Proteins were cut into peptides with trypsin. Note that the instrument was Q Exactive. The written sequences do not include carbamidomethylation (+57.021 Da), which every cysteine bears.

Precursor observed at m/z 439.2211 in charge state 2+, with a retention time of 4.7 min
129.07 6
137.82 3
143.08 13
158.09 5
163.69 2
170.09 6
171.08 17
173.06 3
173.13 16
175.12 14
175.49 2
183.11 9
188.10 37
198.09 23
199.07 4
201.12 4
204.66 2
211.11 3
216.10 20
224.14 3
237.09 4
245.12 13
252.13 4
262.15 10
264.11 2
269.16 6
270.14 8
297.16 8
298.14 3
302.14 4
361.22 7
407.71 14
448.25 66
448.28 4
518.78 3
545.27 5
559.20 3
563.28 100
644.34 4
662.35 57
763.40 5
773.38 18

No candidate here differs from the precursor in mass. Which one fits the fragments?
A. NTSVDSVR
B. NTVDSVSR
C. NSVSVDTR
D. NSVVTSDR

Selected: B, NTVDSVSR.

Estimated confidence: almost certain, 99%
Assignments: 563.28: y5, 448.25: y4, 662.35: y6, 188.10: a2, 198.09: b2-H2O, 216.10: b2, 173.13: internal TV-CO, 175.12: y1, 245.12: y2-NH3, 262.15: y2, 183.11: internal TV-H2O, 297.16: b3-H2O, 361.22: y3, 763.40: y7, 545.27: y5-H2O, 158.09: y1-NH3, 302.14: internal VDS, 199.07: b2-NH3, 201.12: internal TV, 644.34: y6-H2O, 298.14: b3-NH3